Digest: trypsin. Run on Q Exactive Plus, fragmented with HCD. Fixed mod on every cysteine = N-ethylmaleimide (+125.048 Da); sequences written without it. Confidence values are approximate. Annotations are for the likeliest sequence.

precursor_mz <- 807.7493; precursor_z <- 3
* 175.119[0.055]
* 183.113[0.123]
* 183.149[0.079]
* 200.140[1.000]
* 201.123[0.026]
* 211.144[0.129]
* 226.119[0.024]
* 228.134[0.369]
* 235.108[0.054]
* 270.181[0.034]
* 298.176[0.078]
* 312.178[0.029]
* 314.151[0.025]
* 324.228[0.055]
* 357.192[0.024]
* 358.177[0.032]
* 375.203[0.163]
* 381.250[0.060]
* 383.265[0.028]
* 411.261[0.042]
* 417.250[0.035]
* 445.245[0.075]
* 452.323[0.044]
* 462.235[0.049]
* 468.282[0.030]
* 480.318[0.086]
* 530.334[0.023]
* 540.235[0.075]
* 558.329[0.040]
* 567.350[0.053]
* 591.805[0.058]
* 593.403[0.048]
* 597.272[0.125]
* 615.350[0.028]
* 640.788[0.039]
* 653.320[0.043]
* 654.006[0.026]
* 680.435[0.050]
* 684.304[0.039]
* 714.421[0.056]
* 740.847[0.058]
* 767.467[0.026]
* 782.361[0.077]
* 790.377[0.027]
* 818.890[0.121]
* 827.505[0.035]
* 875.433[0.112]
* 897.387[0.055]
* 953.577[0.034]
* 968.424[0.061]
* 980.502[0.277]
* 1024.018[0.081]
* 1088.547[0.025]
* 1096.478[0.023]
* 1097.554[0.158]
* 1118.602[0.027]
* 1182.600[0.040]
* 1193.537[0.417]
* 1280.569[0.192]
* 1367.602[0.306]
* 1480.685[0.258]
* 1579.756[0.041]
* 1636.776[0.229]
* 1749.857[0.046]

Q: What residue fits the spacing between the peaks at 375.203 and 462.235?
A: The residue mass of serine (S) is 87.032, which matches the gap of 87.032.

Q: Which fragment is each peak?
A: 175.119 -> y1, 183.113 -> int. LS-H2O, 183.149 -> int. PL-CO, 200.140 -> a2, 201.123 -> int. LS, 211.144 -> int. PL, 226.119 -> int. PQ, 228.134 -> b2, 235.108 -> int. FS, 270.181 -> int. IGV, 298.176 -> int. SPL, 312.178 -> y2, 324.228 -> int. PLI, 357.192 -> b3-H2O, 358.177 -> b3-NH3, 375.203 -> b3, 381.250 -> int. PLIG, 383.265 -> int. LIGV, 411.261 -> int. SPLI, 445.245 -> int. IFSP, 462.235 -> b4, 480.318 -> int. PLIGV, 540.235 -> y3, 593.403 -> int. PLIGVL, 597.272 -> y9^2, 640.788 -> y10^2, 653.320 -> y4, 684.304 -> y11^2, 740.847 -> y12^2, 782.361 -> y5, 790.377 -> y13^2, 818.890 -> y14^2, 875.433 -> y15^2, 897.387 -> y6, 968.424 -> y7, 980.502 -> y17^2, 1024.018 -> y18^2, 1088.547 -> y19-H2O^2, 1096.478 -> y8, 1097.554 -> y19^2, 1193.537 -> y9, 1280.569 -> y10, 1367.602 -> y11, 1480.685 -> y12, 1579.756 -> y13, 1636.776 -> y14, 1749.857 -> y15

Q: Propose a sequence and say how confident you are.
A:
- NIFSPLIGVLSSPQADEICHR (prob. 0.99)